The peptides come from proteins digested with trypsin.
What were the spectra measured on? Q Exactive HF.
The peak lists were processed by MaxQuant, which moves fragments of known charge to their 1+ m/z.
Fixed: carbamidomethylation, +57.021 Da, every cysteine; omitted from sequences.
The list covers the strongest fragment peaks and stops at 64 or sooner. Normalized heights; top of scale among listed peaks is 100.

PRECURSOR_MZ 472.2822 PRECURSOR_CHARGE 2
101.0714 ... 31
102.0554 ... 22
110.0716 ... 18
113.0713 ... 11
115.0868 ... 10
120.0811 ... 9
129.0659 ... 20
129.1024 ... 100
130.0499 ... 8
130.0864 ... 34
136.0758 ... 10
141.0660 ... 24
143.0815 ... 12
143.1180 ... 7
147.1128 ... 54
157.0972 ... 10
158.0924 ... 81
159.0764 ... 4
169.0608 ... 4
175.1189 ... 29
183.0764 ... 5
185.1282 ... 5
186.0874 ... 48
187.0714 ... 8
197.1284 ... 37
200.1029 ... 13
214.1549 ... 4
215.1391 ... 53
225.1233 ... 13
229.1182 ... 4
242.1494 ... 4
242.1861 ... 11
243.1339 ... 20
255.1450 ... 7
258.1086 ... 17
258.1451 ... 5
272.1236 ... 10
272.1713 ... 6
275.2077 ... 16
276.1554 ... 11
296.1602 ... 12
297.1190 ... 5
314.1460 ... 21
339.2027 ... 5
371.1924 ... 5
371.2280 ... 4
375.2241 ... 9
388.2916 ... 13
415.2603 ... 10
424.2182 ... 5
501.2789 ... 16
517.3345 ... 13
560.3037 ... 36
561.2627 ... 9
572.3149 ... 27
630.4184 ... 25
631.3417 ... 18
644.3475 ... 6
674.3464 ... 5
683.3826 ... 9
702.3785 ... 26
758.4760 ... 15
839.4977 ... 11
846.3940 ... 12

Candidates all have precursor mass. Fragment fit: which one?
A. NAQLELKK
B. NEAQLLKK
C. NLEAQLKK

A
Matched b and y ions per candidate: 9 for A, 4 for B and 4 for C.

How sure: secure
Peaks accounted for: y1 = 147.11 | y2 = 275.21 | y3 = 388.29 | y4 = 517.33 | y5 = 630.42 | y6 = 758.48 | y7^2 = 415.26 | b2 = 186.09 | b3 = 314.15 | y1-H2O = 129.10 | y1-NH3 = 130.09 | y6-NH3^2 = 371.23 | b2-NH3 = 169.06 | b3-NH3 = 297.12 | a2 = 158.09 | int(QLE) = 371.19 | imm Q = 101.07 | imm E = 102.06